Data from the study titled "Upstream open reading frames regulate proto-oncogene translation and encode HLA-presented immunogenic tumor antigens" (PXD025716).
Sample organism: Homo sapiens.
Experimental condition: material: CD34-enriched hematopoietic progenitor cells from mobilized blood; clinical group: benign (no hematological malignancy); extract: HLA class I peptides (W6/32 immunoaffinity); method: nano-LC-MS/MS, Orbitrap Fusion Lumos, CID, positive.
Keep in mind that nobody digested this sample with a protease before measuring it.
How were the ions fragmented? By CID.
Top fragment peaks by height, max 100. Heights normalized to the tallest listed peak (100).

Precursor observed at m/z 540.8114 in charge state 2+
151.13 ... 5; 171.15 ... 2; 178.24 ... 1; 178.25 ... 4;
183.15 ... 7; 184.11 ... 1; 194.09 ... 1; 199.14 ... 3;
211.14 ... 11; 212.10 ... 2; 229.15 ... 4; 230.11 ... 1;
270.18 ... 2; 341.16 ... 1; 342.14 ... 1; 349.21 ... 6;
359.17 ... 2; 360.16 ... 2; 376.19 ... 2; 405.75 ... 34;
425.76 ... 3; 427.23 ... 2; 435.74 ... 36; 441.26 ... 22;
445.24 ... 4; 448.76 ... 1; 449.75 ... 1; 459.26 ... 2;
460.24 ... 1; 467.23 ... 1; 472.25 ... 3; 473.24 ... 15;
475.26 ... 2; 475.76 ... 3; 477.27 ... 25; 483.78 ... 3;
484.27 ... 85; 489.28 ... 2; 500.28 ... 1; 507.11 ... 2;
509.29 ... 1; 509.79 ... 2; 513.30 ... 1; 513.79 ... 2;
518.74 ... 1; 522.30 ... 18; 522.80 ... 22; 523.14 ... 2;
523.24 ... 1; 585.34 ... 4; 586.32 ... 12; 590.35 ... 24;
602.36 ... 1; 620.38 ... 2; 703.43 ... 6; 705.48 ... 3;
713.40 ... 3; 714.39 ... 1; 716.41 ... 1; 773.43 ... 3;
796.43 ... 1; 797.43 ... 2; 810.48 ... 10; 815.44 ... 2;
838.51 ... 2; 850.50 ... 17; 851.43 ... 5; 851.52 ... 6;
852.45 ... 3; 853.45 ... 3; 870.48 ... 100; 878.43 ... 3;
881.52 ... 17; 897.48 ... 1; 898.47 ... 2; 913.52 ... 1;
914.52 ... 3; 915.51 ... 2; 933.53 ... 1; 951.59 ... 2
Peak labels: y4 (489.28); y5 +L (602.36); y6 +N (716.41); y7 +G (773.43); y8 +P (870.48); y8 2+ (435.74); y9 2+ +P (484.27); b2 +LP (211.14); b9 2+ (475.26); y4-NH3 (472.25); y5-NH3 (585.34); y8-NH3 (853.45); y8-NH3 2+ (427.23); a2 (183.15); b9 2+ isotope (475.76)
Best candidate: LPPGNLRNSL (confidence 0.99)
Share of listed intensity explained: 44% | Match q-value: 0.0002 | Protein: Prominin-1 (PROM1, O43490) | Organism: Homo sapiens | Neutral mass: 1079.608 Da